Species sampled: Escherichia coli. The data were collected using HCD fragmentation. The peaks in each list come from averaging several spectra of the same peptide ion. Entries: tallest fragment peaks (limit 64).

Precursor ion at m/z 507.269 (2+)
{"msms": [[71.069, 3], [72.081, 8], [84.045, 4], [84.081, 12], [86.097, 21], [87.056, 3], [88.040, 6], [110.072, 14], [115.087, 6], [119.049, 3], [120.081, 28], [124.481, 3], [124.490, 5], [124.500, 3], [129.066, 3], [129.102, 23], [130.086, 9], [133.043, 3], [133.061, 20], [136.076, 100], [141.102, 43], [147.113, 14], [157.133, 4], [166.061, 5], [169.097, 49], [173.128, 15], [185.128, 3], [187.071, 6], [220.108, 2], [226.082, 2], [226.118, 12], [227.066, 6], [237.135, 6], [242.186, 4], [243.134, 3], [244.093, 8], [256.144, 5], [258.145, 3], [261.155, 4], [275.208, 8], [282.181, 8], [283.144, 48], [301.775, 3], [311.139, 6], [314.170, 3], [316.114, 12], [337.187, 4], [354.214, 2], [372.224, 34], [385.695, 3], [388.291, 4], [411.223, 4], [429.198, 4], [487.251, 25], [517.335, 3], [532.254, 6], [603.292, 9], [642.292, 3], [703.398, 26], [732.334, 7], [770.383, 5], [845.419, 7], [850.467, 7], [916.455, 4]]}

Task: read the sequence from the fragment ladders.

Precursor record: m/z 507.269 | charge 2+ | neutral mass 1012.523 Da.

y series, C-terminal end first, starting from the mass of water plus a proton (19.018):
y1 147.113: +128.095 = K
y2 275.208: +128.095 = K
y3 388.291: +113.083 = L/I
y4 517.335: +129.044 = E
y? 703.398: +186.063 = a gap that may be W, or A + D, or E + G (this step gives no order)
y? 850.467: +147.069 = F
What remains between the final y ion and the whole peptide (MH+)? 163.06 = Y

These steps get as far as YF[gap 186.063]ELKK, leaving the gaps open. L stands for leucine or isoleucine, which have the same mass.

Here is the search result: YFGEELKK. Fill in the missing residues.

186.063 Da is GE, whose residues add up to 186.064.
Total: 1012.523 Da calculated, 1012.523 Da from the precursor.

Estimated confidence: 99%
Peaks accounted for: 84.045 (imm. E-H2O); 84.081 (imm. K-NH3); 86.097 (imm. L/I); 120.081 (imm. F); 129.102 (y1-H2O); 130.086 (y1-NH3); 136.076 (imm. Y); 147.113 (y1); 275.208 (y2); 283.144 (a2); 311.139 (b2); 316.114 (int(GEE)); 388.291 (y3); 429.198 (int(GEEL)); 517.335 (y4); 703.398 (y6); 850.467 (y7)